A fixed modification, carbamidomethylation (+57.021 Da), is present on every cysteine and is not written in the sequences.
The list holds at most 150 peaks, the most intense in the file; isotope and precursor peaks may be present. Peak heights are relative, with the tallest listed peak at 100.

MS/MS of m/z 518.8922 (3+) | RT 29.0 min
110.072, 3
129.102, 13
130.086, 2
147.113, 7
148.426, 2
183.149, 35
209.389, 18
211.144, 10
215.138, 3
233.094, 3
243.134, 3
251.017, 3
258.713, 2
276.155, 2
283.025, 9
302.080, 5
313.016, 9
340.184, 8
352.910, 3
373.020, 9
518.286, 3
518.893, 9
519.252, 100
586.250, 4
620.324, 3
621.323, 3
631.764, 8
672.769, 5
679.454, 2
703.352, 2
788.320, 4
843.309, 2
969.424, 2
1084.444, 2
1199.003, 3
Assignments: y1 +K (147.113), y2 +E (276.155), y5 +TDK (620.324), y8 +SDM[Oxidation] (969.424), y9 +D (1084.444), y11++ +EM (672.769), b2 +PI (211.144), b3 +E (340.184), b5 +MD (586.250), b7 +SD (788.320), y1-H2O (129.102), y1-NH3 (130.086), a2 (183.149), precursor+++ (518.893), int IE-CO (215.138), int IE (243.134)
Peptide candidates: {"PIEMDSDM[Oxidation]TDKEK": "98%"}
Modifications: oxidation on M8
Mass error: -2.7 ppm
Bonds covered: 8 of 12
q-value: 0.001
Neutral mass: 1553.655 Da
Residues whose order the peaks leave open: P1-I2, S6-D7, T9-K11

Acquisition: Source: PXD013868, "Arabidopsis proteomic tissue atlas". Sample organism: Arabidopsis thaliana. Sample details: strain: Columbia-0; genotype: wild type. Proteolysis: trypsin. Instrument: Q Exactive HF (fragmentation by HCD).